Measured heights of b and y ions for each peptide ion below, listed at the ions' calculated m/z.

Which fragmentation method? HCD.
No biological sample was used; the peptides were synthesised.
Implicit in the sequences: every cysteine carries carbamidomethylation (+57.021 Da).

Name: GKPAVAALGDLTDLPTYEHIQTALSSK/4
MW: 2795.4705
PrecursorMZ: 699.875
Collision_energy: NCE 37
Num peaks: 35
147.113 170 y1+
186.124 310 b2+
234.145 290 y2+
321.177 410 y3+
354.214 40 b4+
424.248 60 y8++
434.261 140 y4+
440.748 30 b10++
453.282 140 b5+
492.256 90 y13+++
492.777 150 y9++
505.298 110 y5+
524.319 180 b6+
557.299 40 y10++
595.356 300 b7+
606.346 190 y6+
638.830 200 y11++
689.354 210 y12++
708.440 140 b8+
734.404 290 y7+
737.880 999 y13++
758.393 40 y21+++
765.462 40 b9+
794.422 150 y14++
847.488 220 y8+
851.936 50 y15++
880.489 360 b10+
902.460 60 y16++
984.547 280 y9+
993.573 70 b11+
1113.590 150 y10+
1209.647 90 b13+
1276.653 110 y11+
1377.701 50 y12+
1474.754 150 y13+

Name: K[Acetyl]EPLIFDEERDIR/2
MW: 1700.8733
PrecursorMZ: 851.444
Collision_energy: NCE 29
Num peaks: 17
175.119 100 y1+
288.203 999 y2+
300.155 90 b2+
403.230 10 y3+
409.212 20 y6++
510.292 30 b4+
559.331 30 y4+
623.376 30 b5+
688.374 20 y5+
701.870 509 y11++
766.391 50 y12++
817.416 130 y6+
885.472 30 b7+
1079.512 30 y8+
1402.733 40 y11+
1414.685 649 b11+
1527.769 20 b12+

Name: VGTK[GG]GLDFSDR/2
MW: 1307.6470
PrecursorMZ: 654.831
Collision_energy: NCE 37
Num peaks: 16
157.097 50 b2+
175.119 200 y1+
258.145 20 b3+
290.146 20 y2+
377.178 80 y3+
500.283 20 b4+
524.246 370 y4+
526.262 70 y8++
567.775 50 b10++
576.786 20 y9++
639.273 260 y5+
752.357 180 y6+
809.379 999 y7+
1051.517 120 y8+
1152.564 30 y9+
1209.586 60 y10+

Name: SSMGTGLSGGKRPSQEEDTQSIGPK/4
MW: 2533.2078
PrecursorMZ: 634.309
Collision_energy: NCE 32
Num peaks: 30
147.113 46 y1+
175.071 299 b2+
244.166 80 y2+
301.187 253 y3+
414.271 23 y4+
501.303 69 y5+
616.294 23 y11++
629.362 23 y6+
672.012 57 y19+++
691.019 172 y20+++
708.336 23 y13++
724.701 218 y21+++
730.409 92 y7+
743.708 999 y22+++
786.387 46 y14++
787.389 689 y23+++
816.399 126 y24+++
845.436 69 y8+
850.434 34 y15++
878.945 69 y16++
902.910 46 b18++
907.456 276 y17++
950.972 562 y18++
974.479 57 y9+
1007.514 57 y19++
1036.024 103 y20++
1086.548 23 y21++
1103.521 23 y10+
1115.059 69 y22++
1415.665 11 y13+

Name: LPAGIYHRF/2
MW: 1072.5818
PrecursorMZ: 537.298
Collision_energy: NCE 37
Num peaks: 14
166.086 180 y1+
211.144 110 b2+
282.181 20 b3+
322.187 60 y2+
339.203 80 b4+
396.711 80 y6++
432.230 110 y7++
459.246 130 y3+
480.756 320 y8++
622.310 480 y4+
735.394 90 y5+
792.415 659 y6+
863.452 999 y7+
960.505 200 y8+

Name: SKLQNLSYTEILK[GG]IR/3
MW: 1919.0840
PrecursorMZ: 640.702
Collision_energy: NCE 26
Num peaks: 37
175.119 100 y1+
216.134 70 b2+
265.674 20 y3++
288.203 230 y2+
322.216 110 y4++
329.218 20 b3+
378.758 100 y5++
386.222 40 b7++
443.279 30 y6++
457.277 60 b4+
467.753 20 b8++
493.803 90 y7++
518.277 130 b9++
530.341 669 y3+
571.320 40 b5+
575.335 30 y8++
582.798 160 b10++
618.851 30 y9++
639.340 80 b11++
643.425 999 y4+
684.404 110 b6+
695.882 30 b12++
756.509 529 y5+
771.436 140 b7+
796.444 20 y12++
816.951 70 b13++
852.986 50 y13++
873.493 20 b14++
885.552 350 y6+
934.499 180 b8+
986.599 240 y7+
1035.547 90 b9+
1149.663 70 y8+
1164.589 430 b10+
1236.695 50 y9+
1277.674 140 b11+
1390.758 30 b12+